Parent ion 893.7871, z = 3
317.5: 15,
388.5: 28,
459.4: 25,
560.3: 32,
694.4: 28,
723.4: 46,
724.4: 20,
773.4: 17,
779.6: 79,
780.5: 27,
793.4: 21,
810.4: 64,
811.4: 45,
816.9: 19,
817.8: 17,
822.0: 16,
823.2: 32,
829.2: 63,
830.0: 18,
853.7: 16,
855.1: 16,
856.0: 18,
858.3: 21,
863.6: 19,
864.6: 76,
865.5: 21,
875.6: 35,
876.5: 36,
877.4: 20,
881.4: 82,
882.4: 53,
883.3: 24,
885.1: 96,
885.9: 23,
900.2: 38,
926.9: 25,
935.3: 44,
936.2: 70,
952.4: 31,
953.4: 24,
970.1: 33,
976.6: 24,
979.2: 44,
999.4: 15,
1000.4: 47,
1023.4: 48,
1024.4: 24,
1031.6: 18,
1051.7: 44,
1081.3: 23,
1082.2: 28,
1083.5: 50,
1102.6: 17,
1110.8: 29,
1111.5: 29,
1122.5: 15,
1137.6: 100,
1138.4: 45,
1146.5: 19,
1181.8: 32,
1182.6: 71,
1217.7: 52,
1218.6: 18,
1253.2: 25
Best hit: AAAPAGLTSAAAQQANYVAAASYTAAAAR (0.99)
Mods: none
Molecular formula: C115H183N35O39
Theoretical neutral mass: 2678.3412 Da
Matched intensity: 43%
Protein match: RRM domain-containing protein (BEMITA_LOCUS12640, A0A9P0CGA1)
Location: 336-364
Protein's organism: Bemisia tabaci
Explained peaks:
1137.6,b(25)-H2O(2+)
881.4,y(9)
779.6,b(17)(2+)
864.6,b(19)(2+)
810.4,y(8)
829.2,b(18)(2+)
1217.7,b(27)(2+)
1023.4,y(11)
723.4,y(7)
935.3,b(21)(2+) or y(19)(2+)
979.2,b(22)(2+)
900.2,b(20)(2+)
560.3,y(6)
952.4,y(10)
1111.5,b(24)(2+)
1253.2,b(28)(2+)
459.4,y(5)
1024.4,y(11) iso1
793.4,b(10)-H2O or y(8)-NH3
724.4,y(7) iso1
1146.5,b(25)(2+)
1122.5,y(12)

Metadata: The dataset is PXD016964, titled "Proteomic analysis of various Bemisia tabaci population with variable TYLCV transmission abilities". The sample was taken from Bemisia tabaci. Sample conditions: material: whole adult insects; medium: cotton seedlings. Digested with trypsin. The instrument was LTQ Orbitrap Velos. Fragment tolerance: 0.5 m/z.